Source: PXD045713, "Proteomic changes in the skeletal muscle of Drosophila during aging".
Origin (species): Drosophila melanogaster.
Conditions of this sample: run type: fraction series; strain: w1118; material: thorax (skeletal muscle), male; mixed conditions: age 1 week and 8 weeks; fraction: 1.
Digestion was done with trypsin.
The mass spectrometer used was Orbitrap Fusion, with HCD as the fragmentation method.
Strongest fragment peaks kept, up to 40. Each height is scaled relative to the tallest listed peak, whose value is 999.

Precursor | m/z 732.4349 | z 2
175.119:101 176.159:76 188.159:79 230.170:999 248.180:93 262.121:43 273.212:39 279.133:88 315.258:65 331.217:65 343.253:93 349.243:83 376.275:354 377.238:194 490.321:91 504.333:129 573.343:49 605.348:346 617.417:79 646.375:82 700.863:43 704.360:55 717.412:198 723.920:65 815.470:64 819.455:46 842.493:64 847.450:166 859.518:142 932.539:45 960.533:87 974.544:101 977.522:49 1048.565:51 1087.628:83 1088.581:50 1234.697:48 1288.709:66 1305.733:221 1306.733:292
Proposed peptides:
1. [TMT6plex]-FIDNQLQK[TMT6plex]	very strong, 99%
Elemental formula: C61[13C]8H112N14[15N]2O18; Bond coverage: 6 of 7; Neutral mass: 1462.855 Da; Residues the ladder does not order: N4-Q5
Annotated peaks:
175.119 101 ?
176.159 76 ?
188.159 79 ?
230.170 999 intact tag
248.180 93 ?
262.121 43 ?
273.212 39 ?
279.133 88 ?
315.258 65 ?
331.217 65 ?
343.253 93 ?
349.243 83 a_1
376.275 354 y_1
377.238 194 b_1
490.321 91 b_2
504.333 129 y_2
573.343 49 ?
605.348 346 b_3
617.417 79 y_3
646.375 82 ?
700.863 43 ?
704.360 55 ?
717.412 198 ?
723.920 65 p-NH3++
815.470 64 ?
819.455 46 a_5
842.493 64 y_5-NH3
847.450 166 b_5
859.518 142 y_5
932.539 45 a_6
960.533 87 b_6
974.544 101 y_6
977.522 49 ?
1048.565 51 ?
1087.628 83 y_7
1088.581 50 b_7
1234.697 48 ?
1288.709 66 ?
1305.733 221 ?
1306.733 292 ?